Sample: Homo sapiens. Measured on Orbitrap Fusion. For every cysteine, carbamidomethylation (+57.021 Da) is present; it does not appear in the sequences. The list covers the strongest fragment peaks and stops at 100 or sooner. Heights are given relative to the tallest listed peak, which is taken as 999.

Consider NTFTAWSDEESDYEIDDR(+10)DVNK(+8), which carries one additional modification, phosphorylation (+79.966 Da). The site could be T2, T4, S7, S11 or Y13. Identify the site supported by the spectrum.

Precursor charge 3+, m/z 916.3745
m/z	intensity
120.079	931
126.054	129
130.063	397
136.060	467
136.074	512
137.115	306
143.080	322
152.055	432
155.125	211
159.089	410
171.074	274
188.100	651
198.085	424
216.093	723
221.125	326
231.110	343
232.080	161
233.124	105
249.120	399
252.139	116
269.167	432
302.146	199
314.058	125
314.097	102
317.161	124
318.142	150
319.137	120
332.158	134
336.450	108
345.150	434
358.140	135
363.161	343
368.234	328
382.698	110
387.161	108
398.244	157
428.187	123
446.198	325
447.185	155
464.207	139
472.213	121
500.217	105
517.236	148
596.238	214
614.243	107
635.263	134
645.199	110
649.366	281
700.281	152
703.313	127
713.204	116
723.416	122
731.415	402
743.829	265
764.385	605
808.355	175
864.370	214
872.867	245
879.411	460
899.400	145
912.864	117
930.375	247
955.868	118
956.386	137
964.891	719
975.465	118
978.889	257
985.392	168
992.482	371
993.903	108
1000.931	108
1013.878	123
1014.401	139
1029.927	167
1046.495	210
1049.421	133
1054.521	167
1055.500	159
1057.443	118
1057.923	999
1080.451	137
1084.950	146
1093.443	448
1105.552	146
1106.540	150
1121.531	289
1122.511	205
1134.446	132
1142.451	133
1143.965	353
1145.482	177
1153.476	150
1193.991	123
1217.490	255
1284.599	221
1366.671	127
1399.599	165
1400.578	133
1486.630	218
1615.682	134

Fits S7, not T4: b4 at 464.207, y16++ at 1013.878 and y18++ at 1142.451. Judged by y12++ at 743.829, y14++ at 872.867 and y15++ at 930.375, the fit is to S7 and not to S11. It is S7, and not T2, that fits b2 at 216.093, b3 at 363.161 and b4 at 464.207. The modification is on S7: NTFTAWS(ph)DEESDYEIDDR(+10)DVNK(+8).

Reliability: 0.99
Marked peaks: 1057.923 (y17-H3PO4++), 120.079 (imm F), 216.093 (b2), 964.891 (y16-H3PO4++), 188.100 (a2), 764.385 (y6), 136.074 (imm Y), 879.411 (y7), 1093.443 (y18-H3PO4++), 345.150 (b3-H2O), 269.167 (y2), 198.085 (b2-H2O), 159.089 (imm W), 249.120 (int TF), 992.482 (y8), 1143.965 (y19-H3PO4++), 231.110 (int TF-H2O), 363.161 (b3), 368.234 (y3), 221.125 (int TF-CO), 446.198 (b4-H2O), 137.115 (y1-H2O), 1121.531 (y9), 649.366 (y5), 743.829 (y12++), 1217.490 (y20-H3PO4++), 930.375 (y15++), 872.867 (y14++), 1284.599 (y10), 1486.630 (y12), 864.370 (y14-NH3++), 155.125 (y1), 808.355 (y13++), 1399.599 (y11), 447.185 (b4-NH3), 517.236 (b5-H2O), 464.207 (b4), 1615.682 (y13), 1142.451 (y18++), 703.313 (b6-H2O), 1013.878 (y16++), 975.465 (y8-NH3), 252.139 (y2-NH3), 382.698 (y6++), 233.124 (y4-H2O++)